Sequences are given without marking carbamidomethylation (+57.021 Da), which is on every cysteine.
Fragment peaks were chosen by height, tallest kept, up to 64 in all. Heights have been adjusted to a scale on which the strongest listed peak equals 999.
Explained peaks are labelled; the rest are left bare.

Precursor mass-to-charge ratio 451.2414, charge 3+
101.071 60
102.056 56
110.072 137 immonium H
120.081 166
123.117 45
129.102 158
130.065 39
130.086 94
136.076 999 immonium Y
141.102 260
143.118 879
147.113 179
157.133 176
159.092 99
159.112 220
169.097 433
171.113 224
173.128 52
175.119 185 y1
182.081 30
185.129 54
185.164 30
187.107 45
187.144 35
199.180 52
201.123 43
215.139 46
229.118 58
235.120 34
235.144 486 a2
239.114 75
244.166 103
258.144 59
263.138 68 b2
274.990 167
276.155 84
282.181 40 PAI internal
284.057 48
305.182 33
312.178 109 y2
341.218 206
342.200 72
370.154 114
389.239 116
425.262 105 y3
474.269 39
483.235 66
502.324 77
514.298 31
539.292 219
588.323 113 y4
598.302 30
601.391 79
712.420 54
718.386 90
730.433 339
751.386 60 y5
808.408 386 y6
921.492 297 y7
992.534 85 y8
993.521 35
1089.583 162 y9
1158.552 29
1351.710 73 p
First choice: YVPAIGYYIHR
P(correct): 0.99
PTMs: none | Elemental formula: C66H94N16O15 | Error: -4.5 ppm | Explained intensity: 37% | Backbone bonds with an ion: 9 of 10 | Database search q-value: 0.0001 | Protein: Probable serine carboxypeptidase CPVL (cpvl, Q7ZU43) | Neutral mass: 1350.702 Da | Stretches of unproven order: Y1-V2

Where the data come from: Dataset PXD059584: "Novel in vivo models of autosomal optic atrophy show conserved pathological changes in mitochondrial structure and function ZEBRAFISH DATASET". Taxonomy: Danio rerio. Protein digestion was performed with trypsin. Data acquired on Q Exactive. Fragment peaks have been charge-reduced to 1+ wherever their charge could be determined.